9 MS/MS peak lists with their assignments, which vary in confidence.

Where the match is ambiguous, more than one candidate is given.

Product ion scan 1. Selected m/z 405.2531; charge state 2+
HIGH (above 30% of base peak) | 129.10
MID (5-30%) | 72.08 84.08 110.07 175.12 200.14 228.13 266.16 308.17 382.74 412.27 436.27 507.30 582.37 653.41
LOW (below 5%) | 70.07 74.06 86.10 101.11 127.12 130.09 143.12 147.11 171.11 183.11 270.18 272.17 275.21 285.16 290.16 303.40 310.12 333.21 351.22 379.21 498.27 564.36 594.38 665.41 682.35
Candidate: [Carbamidomethyl]-VAGIHKK
Match confidence: 85%
Modifications: carbamidomethylation on the N-terminus
Chemical formula: C36H64N12O9
Backbone bonds with an ion: 6 of 6
Organism: Homo sapiens
Residues the ladder does not order: none
Peaks accounted for:
129.10 → a1
200.14 → a2
653.41 → y6
582.37 → y5
84.08 → imm K-NH3
72.08 → imm V
228.13 → b2
266.16 → internal HK
110.07 → imm H
412.27 → y3
436.27 → internal GIHK
308.17 → internal GIH
379.21 → internal AGIH
147.11 → y1
285.16 → b3
130.09 → y1-NH3
275.21 → y2
143.12 → internal GI-CO
171.11 → internal GI
101.11 → imm K
86.10 → imm L/I

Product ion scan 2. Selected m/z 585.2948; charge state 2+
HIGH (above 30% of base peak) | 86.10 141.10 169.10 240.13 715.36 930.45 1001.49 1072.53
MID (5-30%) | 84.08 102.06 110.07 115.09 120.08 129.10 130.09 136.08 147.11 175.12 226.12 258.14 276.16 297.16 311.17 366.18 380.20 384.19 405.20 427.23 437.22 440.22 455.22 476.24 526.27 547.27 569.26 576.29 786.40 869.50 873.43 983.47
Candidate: PAAGSAPAAAEEK
Match confidence: 99%
Modifications: none
Chemical formula: C49H80N14O19
Backbone bonds with an ion: 11 of 12
Organism: Homo sapiens
Residues the ladder does not order: P7-A8
Peaks accounted for:
169.10 → b2
141.10 → a2
715.36 → y7
1001.49 → y11
930.45 → y10
240.13 → b3
1072.53 → y12
786.40 → y8
129.10 → y1-H2O
873.43 → y9
437.22 → y9^2+
147.11 → y1
297.16 → b4
547.27 → y5
476.24 → y4
276.16 → y2
84.08 → imm K-NH3
569.26 → internal PAAAEE
440.22 → internal PAAAE
384.19 → b5
258.14 → y2-H2O
366.18 → b5-H2O
455.22 → b6
576.29 → prec-H2O^2+
405.20 → y3
102.06 → imm E
311.17 → internal APAA
130.09 → y1-NH3
427.23 → a6

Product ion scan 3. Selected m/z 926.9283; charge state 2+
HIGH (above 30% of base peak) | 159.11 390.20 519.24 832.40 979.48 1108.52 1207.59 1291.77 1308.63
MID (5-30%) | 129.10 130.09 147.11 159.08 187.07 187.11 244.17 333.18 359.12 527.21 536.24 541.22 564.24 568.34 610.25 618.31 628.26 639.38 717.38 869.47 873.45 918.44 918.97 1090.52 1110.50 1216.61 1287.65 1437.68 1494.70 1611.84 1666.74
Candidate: SVGDGETVEFDVVEGEKG
Match confidence: 98%
Modifications: none
Chemical formula: C78H121N19O33
Backbone bonds with an ion: 13 of 17
Residues the ladder does not order: S1-V2, G3-D4, E16-G18
Peaks accounted for:
1108.52 → y10
159.11 → a2
1308.63 → y12
1207.59 → y11
979.48 → y9
519.24 → y5
390.20 → y4
832.40 → y8
618.31 → y6
187.11 → b2
717.38 → y7
1494.70 → y14
187.07 → internal GE
1666.74 → y16
333.18 → y3
1437.68 → y13
628.26 → b7-H2O
527.21 → b6-H2O
159.08 → internal GE-CO

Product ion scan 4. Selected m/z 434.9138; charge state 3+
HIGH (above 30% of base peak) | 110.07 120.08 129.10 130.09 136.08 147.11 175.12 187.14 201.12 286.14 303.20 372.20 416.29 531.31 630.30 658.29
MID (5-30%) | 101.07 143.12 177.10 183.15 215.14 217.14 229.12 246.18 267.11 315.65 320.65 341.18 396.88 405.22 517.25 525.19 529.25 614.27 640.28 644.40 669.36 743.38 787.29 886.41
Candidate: LHDLLGPHMLR selected as M+1
Match confidence: 25%
Alternatives: TAERNLSDLRK, probability 15%
Peaks accounted for, taking the likeliest candidate:
175.12 → y1
110.07 → imm H
396.88 → y10^3+

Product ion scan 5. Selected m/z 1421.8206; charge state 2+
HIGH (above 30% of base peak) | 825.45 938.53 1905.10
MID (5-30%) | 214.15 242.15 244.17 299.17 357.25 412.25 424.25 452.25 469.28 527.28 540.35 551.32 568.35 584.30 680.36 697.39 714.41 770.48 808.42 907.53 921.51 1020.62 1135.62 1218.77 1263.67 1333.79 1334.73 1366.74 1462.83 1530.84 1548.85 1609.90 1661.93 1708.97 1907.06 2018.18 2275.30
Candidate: [Carbamidomethyl]-ALGLGVEQLPVVFEDVVLHQATILPK
Match confidence: 65%
Peaks accounted for:
1905.10 → y17
938.53 → b9
825.45 → b8
697.39 → b7
469.28 → b5
299.17 → b3
1609.90 → y14
568.35 → b6
907.53 → y8
2018.18 → y18
244.17 → y2
1708.97 → y15
412.25 → b4
242.15 → b2
214.15 → a2
1020.62 → y9
540.35 → a6
2275.30 → y20
808.42 → b8-NH3
357.25 → y3
921.51 → b9-NH3
1462.83 → y13
1218.77 → y11
770.48 → y7
1333.79 → y12

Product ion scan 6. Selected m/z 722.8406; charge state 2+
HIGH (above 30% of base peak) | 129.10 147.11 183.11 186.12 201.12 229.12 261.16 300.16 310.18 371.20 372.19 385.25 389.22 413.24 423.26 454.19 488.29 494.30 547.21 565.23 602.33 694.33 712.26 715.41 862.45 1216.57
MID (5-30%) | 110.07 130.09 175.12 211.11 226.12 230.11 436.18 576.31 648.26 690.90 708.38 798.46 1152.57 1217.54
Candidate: EVD[Dehydrated]EQM[Oxidation]LNVQNK
Match confidence: 65%
Alternatives: EVDE[Dehydrated]QM[Oxidation]LNVQNK, probability 25%
Peaks accounted for, taking the likeliest candidate:
129.10 → y1-H2O
201.12 → a2
261.16 → y2
712.26 → b6-H2O
602.33 → y5
715.41 → y6
147.11 → y1
389.22 → y3
372.19 → y3-NH3
565.23 → b5-H2O
862.45 → y7
488.29 → y4
1216.57 → y10
371.20 → y3-H2O
454.19 → internal VD[Dehydrated]EQ
229.12 → b2
1152.57 → y10-CH4SO
211.11 → b2-H2O
130.09 → y1-NH3

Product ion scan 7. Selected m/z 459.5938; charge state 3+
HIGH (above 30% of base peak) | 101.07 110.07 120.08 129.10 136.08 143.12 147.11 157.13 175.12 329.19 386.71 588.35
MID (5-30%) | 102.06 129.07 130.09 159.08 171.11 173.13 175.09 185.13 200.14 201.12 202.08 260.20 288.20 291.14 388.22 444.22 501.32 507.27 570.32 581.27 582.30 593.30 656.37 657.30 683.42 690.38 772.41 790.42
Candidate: [Carbamidomethyl]-GIVKDIIHDPGR
Match confidence: 30%
Peaks accounted for:
329.19 → y3
110.07 → imm H
175.12 → y1
200.14 → a2
790.42 → y7-NH3
581.27 → y5
291.14 → y5^2+
683.42 → b6
444.22 → y4
570.32 → b5

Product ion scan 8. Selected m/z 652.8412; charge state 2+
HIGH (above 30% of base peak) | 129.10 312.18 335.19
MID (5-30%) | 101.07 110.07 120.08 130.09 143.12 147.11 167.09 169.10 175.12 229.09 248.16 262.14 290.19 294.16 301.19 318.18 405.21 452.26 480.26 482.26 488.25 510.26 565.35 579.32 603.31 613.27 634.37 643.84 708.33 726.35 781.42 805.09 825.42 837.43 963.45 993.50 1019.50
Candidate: unknown

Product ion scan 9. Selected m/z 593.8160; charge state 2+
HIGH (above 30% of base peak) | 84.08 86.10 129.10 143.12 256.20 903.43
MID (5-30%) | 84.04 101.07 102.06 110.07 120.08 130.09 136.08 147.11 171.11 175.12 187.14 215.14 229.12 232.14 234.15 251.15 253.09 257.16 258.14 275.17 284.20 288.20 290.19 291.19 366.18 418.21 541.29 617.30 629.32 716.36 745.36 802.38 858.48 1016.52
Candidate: [Carbamidomethyl]-IITGGAAAQDGR
Match confidence: 85%
Modifications: carbamidomethylation on the N-terminus
Chemical formula: C48H83N17O18
Backbone bonds with an ion: 7 of 11
Organism: Homo sapiens
Residues the ladder does not order: G5-A6, A7-D10
Peaks accounted for:
143.12 → a1
903.43 → y10
86.10 → imm L/I
256.20 → a2
175.12 → y1
802.38 → y9
232.14 → y2
84.04 → imm Q-NH3
101.07 → imm Q
284.20 → b2
215.14 → internal IT
187.14 → internal IT-CO
1016.52 → y11
617.30 → y6
745.36 → y8
171.11 → b1

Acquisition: Biological source: Homo sapiens. Sample details: material: anti-Flag immunoprecipitate from whole-cell lysate; extract: Flag affinity pull-down, SDS-PAGE gel bands. Proteins were cut into peptides with trypsin. Fragment spectra were generated by HCD and measured on Q Exactive HF.